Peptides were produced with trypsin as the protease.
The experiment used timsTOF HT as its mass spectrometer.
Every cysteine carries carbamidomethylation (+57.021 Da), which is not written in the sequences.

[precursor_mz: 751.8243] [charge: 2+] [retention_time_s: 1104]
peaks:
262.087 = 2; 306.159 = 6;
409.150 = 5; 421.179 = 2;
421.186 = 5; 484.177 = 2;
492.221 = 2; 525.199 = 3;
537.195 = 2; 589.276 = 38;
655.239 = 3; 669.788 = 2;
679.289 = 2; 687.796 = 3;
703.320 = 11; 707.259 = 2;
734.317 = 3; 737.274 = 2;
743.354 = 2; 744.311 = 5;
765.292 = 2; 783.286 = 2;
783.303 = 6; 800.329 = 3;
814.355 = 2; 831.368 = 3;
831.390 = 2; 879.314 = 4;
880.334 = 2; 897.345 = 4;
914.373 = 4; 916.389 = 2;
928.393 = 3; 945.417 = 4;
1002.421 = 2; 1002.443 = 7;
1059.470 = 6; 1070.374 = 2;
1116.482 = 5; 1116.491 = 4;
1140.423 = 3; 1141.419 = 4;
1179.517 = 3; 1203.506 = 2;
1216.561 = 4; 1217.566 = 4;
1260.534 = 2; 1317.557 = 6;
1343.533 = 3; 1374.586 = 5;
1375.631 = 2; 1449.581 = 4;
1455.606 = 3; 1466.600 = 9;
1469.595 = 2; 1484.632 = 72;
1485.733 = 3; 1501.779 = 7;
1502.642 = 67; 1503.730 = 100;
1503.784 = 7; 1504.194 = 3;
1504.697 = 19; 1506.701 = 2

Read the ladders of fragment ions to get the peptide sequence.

For the precursor at m/z 751.8243 in charge state 2+, the neutral mass is 1501.634 Da.

y ladder, starting at 19.018 for water plus a proton, read from the C-terminus:
y2 306.159: +287.141 = perhaps M + R, or T + W (order unknown)
y3 421.186: +115.027 = D
y4 492.221: +71.035 = A
y5 589.276: +97.055 = P
y6 703.320: +114.044 = N
y7 831.368: +128.048 = Q
y8 945.417: +114.049 = N
y9 1002.443: +57.026 = G
y10 1059.470: +57.027 = G
y11 1116.482: +57.012 = G
y12 1203.506: +87.024 = S
y13 1260.534: +57.028 = G
y14 1317.557: +57.023 = G
y15 1374.586: +57.029 = G
The whole peptide (MH+) lies 128.06 above the last y ion, matching Q

b fragments, read from the N-terminus, starting with one proton (1.007):
b 800.329: +799.322 = an open gap
b 914.373: +114.044 = N

Partial sequence: QGGGSGGGNQNPAD<287.141>.

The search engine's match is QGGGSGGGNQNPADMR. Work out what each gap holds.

Gap 287.141 -> MR (287.142)
The peptide's calculated mass is 1501.633 Da.

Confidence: 0.99
What each peak is:
* 306.159 = y2
* 421.186 = y3
* 484.177 = b7-17
* 492.221 = y4
* 589.276 = y5
* 655.239 = b9-17
* 679.289 = y15-17(2+)
* 687.796 = y15(2+)
* 703.320 = y6
* 783.303 = b10-17
* 800.329 = b10
* 814.355 = y7-17
* 831.368 = y7
* 897.345 = b11-17
* 914.373 = b11
* 928.393 = y8-17
* 945.417 = y8
* 1002.443 = y9
* 1059.470 = y10
* 1116.482 = y11
* 1203.506 = y12
* 1260.534 = y13
* 1317.557 = y14
* 1374.586 = y15
* 1502.642 = precursor